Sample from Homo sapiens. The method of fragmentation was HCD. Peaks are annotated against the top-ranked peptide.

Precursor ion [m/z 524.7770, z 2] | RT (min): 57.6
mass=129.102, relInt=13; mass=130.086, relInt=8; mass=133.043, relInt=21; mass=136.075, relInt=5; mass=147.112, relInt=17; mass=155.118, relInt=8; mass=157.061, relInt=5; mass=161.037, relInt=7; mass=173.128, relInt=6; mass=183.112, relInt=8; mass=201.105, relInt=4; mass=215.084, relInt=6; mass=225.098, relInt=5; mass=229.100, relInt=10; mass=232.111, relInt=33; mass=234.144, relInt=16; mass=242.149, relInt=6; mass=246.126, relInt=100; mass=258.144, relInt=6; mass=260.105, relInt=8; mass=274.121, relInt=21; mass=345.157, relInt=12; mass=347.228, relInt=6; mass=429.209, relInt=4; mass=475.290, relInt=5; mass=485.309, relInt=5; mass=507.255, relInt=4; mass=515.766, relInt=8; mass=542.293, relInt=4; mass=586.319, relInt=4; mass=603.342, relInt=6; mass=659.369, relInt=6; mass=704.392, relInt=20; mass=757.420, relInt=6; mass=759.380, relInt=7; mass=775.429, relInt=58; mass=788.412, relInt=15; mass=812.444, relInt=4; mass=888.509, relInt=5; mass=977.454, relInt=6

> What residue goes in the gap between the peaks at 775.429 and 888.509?
Measured gap 113.080 versus residue mass 113.084: a match to leucine or isoleucine (L/I).

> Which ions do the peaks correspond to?
y1 +K at 147.112, y2 +S at 234.144, y3 +L at 347.228, y4 +Q at 475.290, y5 +Q at 603.342, y6 +T at 704.392, y7 +A at 775.429, y8 +L at 888.509, b2 +C[Carbamidomethyl]L at 274.121, b3 +A at 345.157, y1-H2O at 129.102, y1-NH3 at 130.086, y5-NH3 at 586.319, y7-H2O at 757.420, a1 at 133.043, a2 at 246.126, p-H2O++ at 515.766, internal QL at 242.149, internal ATQQ at 429.209

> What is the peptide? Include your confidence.
C[Carbamidomethyl]LATQQLSK
Confidence in the match: secure

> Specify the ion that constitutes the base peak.
The peak at m/z 246.126 belongs to a2, i.e. the first 2 residues (CL), charge 1+, minus CO.